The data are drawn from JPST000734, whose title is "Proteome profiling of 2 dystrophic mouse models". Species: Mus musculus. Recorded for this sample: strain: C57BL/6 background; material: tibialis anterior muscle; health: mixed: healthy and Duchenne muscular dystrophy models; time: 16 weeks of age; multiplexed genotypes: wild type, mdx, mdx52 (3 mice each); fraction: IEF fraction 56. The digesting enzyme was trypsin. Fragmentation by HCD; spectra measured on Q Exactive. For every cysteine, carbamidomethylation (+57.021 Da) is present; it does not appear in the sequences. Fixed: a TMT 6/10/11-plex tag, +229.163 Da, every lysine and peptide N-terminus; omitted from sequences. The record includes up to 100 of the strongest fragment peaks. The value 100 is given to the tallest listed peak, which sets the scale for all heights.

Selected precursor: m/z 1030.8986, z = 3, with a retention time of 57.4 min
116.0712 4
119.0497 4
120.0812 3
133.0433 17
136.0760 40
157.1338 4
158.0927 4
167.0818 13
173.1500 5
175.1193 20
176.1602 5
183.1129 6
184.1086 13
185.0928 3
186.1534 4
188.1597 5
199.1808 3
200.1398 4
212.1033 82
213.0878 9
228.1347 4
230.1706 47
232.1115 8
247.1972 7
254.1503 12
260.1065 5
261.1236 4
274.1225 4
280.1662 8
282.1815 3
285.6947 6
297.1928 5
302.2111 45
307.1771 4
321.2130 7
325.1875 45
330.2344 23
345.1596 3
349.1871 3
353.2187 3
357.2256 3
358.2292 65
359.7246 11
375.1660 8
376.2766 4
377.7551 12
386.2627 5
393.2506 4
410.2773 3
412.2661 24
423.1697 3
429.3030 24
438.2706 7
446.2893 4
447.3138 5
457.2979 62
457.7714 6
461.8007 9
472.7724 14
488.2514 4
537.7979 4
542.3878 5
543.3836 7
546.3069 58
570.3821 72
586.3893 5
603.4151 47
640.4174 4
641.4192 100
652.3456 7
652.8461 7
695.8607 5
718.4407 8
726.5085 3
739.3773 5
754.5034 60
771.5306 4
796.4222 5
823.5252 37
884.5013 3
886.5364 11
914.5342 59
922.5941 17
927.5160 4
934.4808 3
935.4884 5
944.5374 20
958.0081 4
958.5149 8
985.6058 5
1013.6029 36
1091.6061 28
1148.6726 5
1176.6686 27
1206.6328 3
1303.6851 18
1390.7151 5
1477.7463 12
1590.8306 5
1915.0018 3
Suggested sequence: QVLALCVYPNLLSSPDFPEDAKR
Est. probability: 99%
Other candidates: -
Calculated monoisotopic mass: 3089.6625 Da | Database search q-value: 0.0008 | Species: Mus musculus | Neutral mass: 3089.674 Da | Order taken from the database: P9-L11, P18-E19, A21-K22
Peak annotations: 641.42 [b4]; 212.10 [internal-PN]; 570.38 [b3]; 358.23 [b1]; 457.30 [b2]; 754.50 [b5]; 914.53 [b6]; 546.31 [y7^2]; 603.42 [y3]; 230.17 [intact tag]; 325.19 [internal-PNL]; 302.21 [y3^2]; 136.08 [Imm-Y]; 1013.60 [b7]; 1091.61 [y7]; 1176.67 [b8]; 429.30 [a2]; 330.23 [a1]; 944.54 [y6]; 175.12 [y1]; 1303.69 [y9]; 133.04 [Imm-C(cam)]; 472.77 [y6^2]; 167.08 [internal-SP-18]; 184.11 [internal-PN-28]; 1477.75 [y11]; 886.54 [a6]; 359.72 [y4^2]; 213.09 [internal-PD]; 718.44 [y4]; 958.51 [y15^2 iso1]; 375.17 [internal-YPN]; 232.11 [internal-CV-28]; 652.85 [y9^2 iso1]; 438.27 [internal-PNLL]; 652.35 [y9^2]; 586.39 [y3-17]; 985.61 [a7]; 542.39 [a3]; 739.38 [y11^2]; 695.86 [y10^2]; 260.11 [internal-CV]; 1148.67 [a8]; 1590.83 [y12]; 1390.72 [y10]; 158.09 [y1-17]; 261.12 [internal-YP]; 958.01 [y15^2]; 274.12 [internal-LC]; 537.80 [y7-17^2]; 488.25 [internal-YPNL]; 927.52 [y6-17]; 228.13 [internal-NL]; 200.14 [internal-NL-28]; 423.17 [internal-CVY]; 1915.00 [y15]; 345.16 [internal-ALC]; 1206.63 [y8]; 726.51 [a5]; 120.08 [Imm-F]; 185.09 [internal-SP]